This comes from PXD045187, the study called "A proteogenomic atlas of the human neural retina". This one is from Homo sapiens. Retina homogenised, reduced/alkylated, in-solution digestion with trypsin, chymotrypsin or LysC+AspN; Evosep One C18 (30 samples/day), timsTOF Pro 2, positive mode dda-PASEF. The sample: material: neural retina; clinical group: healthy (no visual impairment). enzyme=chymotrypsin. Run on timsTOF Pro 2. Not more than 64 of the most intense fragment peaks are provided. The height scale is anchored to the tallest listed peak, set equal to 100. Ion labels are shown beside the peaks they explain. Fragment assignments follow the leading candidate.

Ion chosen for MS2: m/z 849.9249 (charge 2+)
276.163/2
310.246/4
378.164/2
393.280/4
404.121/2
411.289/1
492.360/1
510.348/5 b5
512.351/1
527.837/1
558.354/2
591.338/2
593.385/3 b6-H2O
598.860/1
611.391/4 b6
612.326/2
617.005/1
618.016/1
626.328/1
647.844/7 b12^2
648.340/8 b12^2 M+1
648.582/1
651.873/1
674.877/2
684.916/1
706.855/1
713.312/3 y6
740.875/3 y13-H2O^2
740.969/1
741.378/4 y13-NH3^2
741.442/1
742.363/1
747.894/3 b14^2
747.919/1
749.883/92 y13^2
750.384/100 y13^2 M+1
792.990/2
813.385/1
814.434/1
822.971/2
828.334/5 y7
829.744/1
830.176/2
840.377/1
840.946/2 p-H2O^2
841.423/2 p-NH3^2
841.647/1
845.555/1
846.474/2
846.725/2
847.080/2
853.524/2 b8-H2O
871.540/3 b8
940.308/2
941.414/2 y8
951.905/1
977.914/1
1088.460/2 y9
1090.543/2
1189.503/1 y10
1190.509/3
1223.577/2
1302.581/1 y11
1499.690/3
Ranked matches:
- TVPVLTFIDNHGEAW (prob. 99%)
Chemical formula: C79H115N19O23
Precursor error: -3.6 ppm
Bonds covered: 9 of 14
Residues whose order the peaks leave open: T1-V2, P3-V4, N10-G12, E13-A14